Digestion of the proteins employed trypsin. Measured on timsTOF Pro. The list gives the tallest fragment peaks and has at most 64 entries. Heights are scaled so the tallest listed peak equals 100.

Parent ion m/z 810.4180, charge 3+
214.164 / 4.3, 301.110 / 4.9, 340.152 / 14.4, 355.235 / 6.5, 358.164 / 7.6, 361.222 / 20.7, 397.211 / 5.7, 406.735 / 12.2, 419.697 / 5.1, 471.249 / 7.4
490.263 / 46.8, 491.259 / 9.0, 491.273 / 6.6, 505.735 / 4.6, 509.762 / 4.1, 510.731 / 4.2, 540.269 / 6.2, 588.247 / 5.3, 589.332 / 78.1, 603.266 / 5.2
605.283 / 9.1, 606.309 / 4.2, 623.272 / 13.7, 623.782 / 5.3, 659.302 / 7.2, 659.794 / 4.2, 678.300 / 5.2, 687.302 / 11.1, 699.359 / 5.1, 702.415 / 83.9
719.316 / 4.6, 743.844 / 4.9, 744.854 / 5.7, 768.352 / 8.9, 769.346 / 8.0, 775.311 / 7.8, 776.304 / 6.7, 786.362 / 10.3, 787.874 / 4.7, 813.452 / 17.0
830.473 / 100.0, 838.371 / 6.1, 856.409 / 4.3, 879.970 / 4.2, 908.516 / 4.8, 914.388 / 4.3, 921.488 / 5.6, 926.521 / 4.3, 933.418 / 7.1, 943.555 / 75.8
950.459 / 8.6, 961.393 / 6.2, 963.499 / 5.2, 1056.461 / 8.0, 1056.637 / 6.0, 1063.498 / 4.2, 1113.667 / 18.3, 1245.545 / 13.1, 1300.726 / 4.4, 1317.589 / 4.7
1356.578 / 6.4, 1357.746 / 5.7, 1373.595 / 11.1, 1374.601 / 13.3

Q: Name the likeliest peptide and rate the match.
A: {"ELDLSNNC(pam)LGDAGILQLVESVR": "99%"}

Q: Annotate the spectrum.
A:
ion	m/z
y3	361.222
y4	490.263
y5	589.332
y6	702.415
y7	830.473
y8	943.555
y9	1056.637
y10	1113.667
b3	358.164
b4	471.249
b7	786.362
b11	1245.545
b13	1373.595
y7-17	813.452
y7-18^2+	406.735
y8-17	926.521
b3-18	340.152
b5-18	540.269
b7-18	768.352
b7-17	769.346
b9-17	1056.461
b13-17	1356.578
ILQ internal	355.235
b13 M+1	1374.601

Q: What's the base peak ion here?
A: At m/z 830.473 the ion is y7, which denotes the last 7 residues (QLVESVR), charge 1+.

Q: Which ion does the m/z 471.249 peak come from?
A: The m/z 471.249 peak is b4, meaning the first 4 residues (ELDL), charge 1+.

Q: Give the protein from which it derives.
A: Ribonuclease inhibitor (RNH1, P13489), residues 402 to 423.

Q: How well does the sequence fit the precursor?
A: The error is +2.2 ppm relative to the theoretical m/z of 810.4162.